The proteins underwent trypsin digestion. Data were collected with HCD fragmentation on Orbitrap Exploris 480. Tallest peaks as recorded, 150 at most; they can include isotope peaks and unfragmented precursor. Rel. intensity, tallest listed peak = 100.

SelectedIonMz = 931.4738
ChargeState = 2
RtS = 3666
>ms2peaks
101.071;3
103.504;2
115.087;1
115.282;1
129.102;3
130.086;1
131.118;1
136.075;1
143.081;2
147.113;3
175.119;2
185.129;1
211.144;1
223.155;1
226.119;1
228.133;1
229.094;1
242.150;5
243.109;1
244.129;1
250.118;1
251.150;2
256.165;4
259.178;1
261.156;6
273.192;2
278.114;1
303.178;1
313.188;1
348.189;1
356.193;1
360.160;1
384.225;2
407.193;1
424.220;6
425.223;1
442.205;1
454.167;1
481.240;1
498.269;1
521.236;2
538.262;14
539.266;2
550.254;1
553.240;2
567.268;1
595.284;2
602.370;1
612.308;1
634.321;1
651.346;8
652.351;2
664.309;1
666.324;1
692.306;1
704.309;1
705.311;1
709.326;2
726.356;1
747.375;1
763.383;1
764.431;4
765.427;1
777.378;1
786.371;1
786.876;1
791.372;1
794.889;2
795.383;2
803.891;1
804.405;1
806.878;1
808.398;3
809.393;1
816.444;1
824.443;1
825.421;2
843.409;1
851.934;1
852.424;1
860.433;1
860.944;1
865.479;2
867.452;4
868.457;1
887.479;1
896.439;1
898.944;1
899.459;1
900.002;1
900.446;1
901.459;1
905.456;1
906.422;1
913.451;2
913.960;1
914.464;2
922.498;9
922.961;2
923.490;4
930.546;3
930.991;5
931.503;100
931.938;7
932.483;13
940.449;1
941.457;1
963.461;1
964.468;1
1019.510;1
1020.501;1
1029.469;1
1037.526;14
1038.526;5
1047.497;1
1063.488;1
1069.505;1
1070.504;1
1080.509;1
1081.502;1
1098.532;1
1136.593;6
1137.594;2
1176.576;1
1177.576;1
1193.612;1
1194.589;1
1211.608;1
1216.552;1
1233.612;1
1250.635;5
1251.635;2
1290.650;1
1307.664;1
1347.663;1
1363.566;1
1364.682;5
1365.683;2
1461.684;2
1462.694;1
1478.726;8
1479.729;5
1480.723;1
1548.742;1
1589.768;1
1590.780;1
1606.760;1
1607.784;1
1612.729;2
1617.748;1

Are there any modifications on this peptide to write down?
None to report.

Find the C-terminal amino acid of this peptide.
Lysine (K)

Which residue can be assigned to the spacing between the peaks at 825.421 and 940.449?
Difference 115.028, in line with aspartate (D) (residue mass 115.027).

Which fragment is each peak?
y1 +K = 147.113 | y2 +N = 261.156 | y3 +Y = 424.220 | y4 +N = 538.262 | y5 +I = 651.346 | y6 +I = 764.431 | y7 +T = 865.479 | y8 +G = 922.498 | y9 +D = 1037.526 | y10 +V = 1136.593 | y11 +N = 1250.635 | y12 +N = 1364.682 | y13 +N = 1478.726 | y14++ +Q = 803.891 | y15++ +L = 860.433 | b2 +AA = 143.081 | b3 +L = 256.165 | b4 +Q = 384.225 | b5 +N = 498.269 | b6 +N = 612.308 | b7 +N = 726.356 | b8 +V = 825.421 | b9 +D = 940.449 | b12 +GTI = 1211.608 | y1-H2O = 129.102 | y1-NH3 = 130.086 | y2-NH3 = 244.129 | y3-NH3 = 407.193 | y4-NH3 = 521.236 | y5-NH3 = 634.321 | y9-H2O = 1019.510 | y9-NH3 = 1020.501 | y11-NH3 = 1233.612 | y12-NH3 = 1347.663 | y13-NH3 = 1461.684 | y14-NH3 = 1589.768 | y14-H2O++ = 794.889 | y14-NH3++ = 795.383 | b5-NH3 = 481.240 | b6-NH3 = 595.284 | b7-NH3 = 709.326 | b8-NH3 = 808.398 | b11-H2O = 1080.509 | b13-NH3 = 1307.664 | a2 = 115.087 | precursor-NH3++ = 922.961 | int(AL) = 185.129 | int(IN) = 228.133 | int(NN) = 229.094 | int(LQ) = 242.150 | int(QN) = 243.109 | int(NY-CO) = 250.118 | int(NY) = 278.114 | int(ALQ) = 313.188 | int(LQN) = 356.193 | int(NNNV) = 442.205 | Imm-Q = 101.071 | Imm-Y = 136.075 | y3 iso1 = 425.223 | y4 iso1 = 539.266 | y5 iso1 = 652.351 | b9 iso1 = 941.457 | y9 iso1 = 1038.526 | y10 iso1 = 1137.594 | y11 iso1 = 1251.635 | y12 iso1 = 1365.683 | y13-NH3 iso1 = 1462.694 | y13 iso1 = 1479.729 | y13 iso2 = 1480.723 | y14-NH3 iso1 = 1590.780

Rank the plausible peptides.
AALQNNNVDGTIINYNK (confidence 99%)

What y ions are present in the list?
y1, y2, y3, y4, y5, y6, y7, y8, y9, y10, y11, y12, y13, y14 and y15.